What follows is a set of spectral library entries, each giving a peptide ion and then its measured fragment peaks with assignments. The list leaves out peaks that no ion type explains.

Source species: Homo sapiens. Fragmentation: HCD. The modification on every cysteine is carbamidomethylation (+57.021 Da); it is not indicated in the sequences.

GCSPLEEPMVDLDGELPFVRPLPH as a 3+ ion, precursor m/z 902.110
[102.055,7] <E immonium>
[104.053,7] <M immonium>
[110.072,13] <H immonium>
[120.081,15] <F immonium>
[133.043,6] <C(cam) immonium>
[156.077,13] <y1>
[218.059,11] <b2>
[235.119,19] <y2-H2O>
[253.129,26] <y2>
[280.165,10] <internal SPL-H2O>
[298.175,7] <internal SPL>
[340.186,20] <internal PLE>
[346.144,7] <internal MVD>
[427.218,8] <internal SPLE>
[443.195,28] <internal PMVD>
[463.269,5] <y4>
[469.229,17] <internal PLEE>
[481.783,13] <y8++>
[500.296,6] <internal PFVR>
[619.365,12] <y5>
[671.305,11] <internal PMVDLD>
[710.436,8] <internal PFVRPL>
[718.437,7] <y6>
[865.513,9] <y7>
[962.556,100] <y8>
[966.513,6] <y17++>
[1075.641,23] <y9>
[1261.706,21] <y11>
[1376.728,15] <y12>
[1489.809,6] <y13>
[1604.850,10] <y14>
Estimated probability: 99%

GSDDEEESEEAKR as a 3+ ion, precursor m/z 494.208
[102.056,59] <E immonium>
[117.066,100] <a2>
[127.051,46] <b2-H2O>
[145.061,76] <b2>
[175.071,13] <internal SD-CO>
[175.120,61] <y1>
[185.056,44] <internal SD-H2O>
[199.071,10] <internal ES-H2O>
[203.066,49] <internal SD>
[217.082,39] <internal ES>
[231.062,50] <internal DD>
[231.096,15] <internal EE-CO>
[241.082,34] <internal EE-H2O>
[242.076,21] <b3-H2O>
[245.076,46] <internal DE>
[259.092,20] <internal EE>
[342.095,11] <internal DDE-H2O>
[360.104,33] <internal DDE>
[360.188,42] <y6++>
[374.119,15] <internal DEE>
[374.250,37] <y3>
[415.703,37] <y7-H2O++>
[480.223,59] <y8-H2O++>
[488.205,33] <p-H2O+++>
[489.229,59] <y8++>
[503.293,47] <y4>
[544.745,76] <y9-H2O++>
[553.749,57] <y9++>
[611.267,98] <y10++>
[632.332,32] <y5>
[660.274,13] <y11-NH3++>
[668.774,88] <y11++>
[669.280,90] <y11++ 13C>
[719.370,85] <y6>
[848.408,75] <y7>
[977.445,37] <y8>
Estimated probability: 99%

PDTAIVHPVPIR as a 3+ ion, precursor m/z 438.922
[175.119,32] <y1>
[185.092,14] <a2>
[213.087,13] <b2>
[270.108,11] <internal DTA-H2O>
[288.119,7] <internal DTA>
[288.203,6] <y2>
[291.192,7] <y5++>
[314.133,8] <b3>
[359.724,13] <y6++>
[367.695,7] <b7++>
[368.231,6] <y3-NH3>
[385.255,34] <y3>
[401.202,7] <internal DTAI>
[470.258,8] <a5>
[498.256,15] <b5>
[551.839,12] <y10++>
[581.376,100] <y5>
[609.354,19] <y11++>
[718.434,28] <y6>
[817.503,15] <y7>
Estimated probability: 99%